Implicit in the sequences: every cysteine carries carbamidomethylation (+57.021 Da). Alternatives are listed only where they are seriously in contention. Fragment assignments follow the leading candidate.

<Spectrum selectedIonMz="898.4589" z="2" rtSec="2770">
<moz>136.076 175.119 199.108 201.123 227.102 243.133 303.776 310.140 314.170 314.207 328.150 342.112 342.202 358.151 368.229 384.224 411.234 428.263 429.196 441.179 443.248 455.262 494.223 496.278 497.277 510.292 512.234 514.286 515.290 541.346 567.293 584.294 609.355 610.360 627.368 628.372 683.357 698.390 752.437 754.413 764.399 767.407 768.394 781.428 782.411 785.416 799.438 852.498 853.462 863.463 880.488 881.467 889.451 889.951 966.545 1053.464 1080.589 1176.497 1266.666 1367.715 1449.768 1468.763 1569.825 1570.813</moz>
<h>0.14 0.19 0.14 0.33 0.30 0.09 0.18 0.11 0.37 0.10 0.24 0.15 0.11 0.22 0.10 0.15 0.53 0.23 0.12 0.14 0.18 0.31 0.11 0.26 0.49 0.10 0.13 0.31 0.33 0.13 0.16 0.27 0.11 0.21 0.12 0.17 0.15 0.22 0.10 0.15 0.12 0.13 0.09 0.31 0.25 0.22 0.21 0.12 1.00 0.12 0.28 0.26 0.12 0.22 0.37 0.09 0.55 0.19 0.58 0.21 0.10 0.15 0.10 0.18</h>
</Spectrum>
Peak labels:
ion	m/z
y1	175.119
y5	584.294
y6	683.357
y8	853.462
y9	966.545
y10	1080.589
y11	1266.666
y12	1367.715
y13	1468.763
y14++	785.416
b2	227.102
b3	328.150
b4	429.196
b3-H2O	310.140
b5-H2O	512.234
a2	199.108
precursor-H2O++	889.451
precursor-NH3++	889.951
int GLVN	384.224
Top hit: PETTTWNIGLVNHASR
ID confidence: almost certain
Mods: none
Mass error: +1.1 ppm
Intensity explained: 38%
Backbone bonds with an ion: 10 of 15
From protein: Fascin (LOC116297236, A0A6P8I187)
Order taken from the database: P1-E2, G9-L10, N12-S15

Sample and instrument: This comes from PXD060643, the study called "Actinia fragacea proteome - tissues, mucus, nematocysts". The sample was obtained from Actinia fragacea. Sample conditions: material: nematocysts; extract: SDT buffer protein extract, trypsin digest. Protein cleavage by trypsin. Source instrument: Q Exactive HF.